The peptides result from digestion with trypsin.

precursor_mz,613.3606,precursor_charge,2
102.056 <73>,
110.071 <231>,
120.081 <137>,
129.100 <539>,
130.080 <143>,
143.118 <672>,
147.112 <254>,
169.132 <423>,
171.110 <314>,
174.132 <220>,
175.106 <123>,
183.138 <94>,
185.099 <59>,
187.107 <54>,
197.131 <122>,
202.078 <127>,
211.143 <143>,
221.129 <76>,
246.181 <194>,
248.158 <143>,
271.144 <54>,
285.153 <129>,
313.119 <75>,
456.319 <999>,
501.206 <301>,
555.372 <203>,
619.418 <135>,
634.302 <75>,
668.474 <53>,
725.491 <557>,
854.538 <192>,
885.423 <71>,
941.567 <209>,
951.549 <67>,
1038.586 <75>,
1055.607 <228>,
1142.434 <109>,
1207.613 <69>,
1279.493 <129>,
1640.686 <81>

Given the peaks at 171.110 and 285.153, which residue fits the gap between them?
Gap: 114.043 | Match: asparagine (N) | Residue mass: 114.043

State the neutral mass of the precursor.
1224.707 Da, i.e. (m/z − 1.00728) × 2.

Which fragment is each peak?
y1 +K = 147.112; y2 +V = 246.181; y4 +PI = 456.319; y6 +LV = 668.474; y7 +G = 725.491; y8 +E = 854.538; y9 +S = 941.567; y10 +N = 1055.607; b2 +AV = 171.110; b3 +N = 285.153; y10-NH3 = 1038.586; a2 = 143.118; internal PI = 211.143; imm. E = 102.056

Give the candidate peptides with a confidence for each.
1) AVNSEGLVPIVK, 0.99

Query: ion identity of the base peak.
m/z 456.319 is assigned as y4, that is, the last 4 residues (PIVK), charge 1+.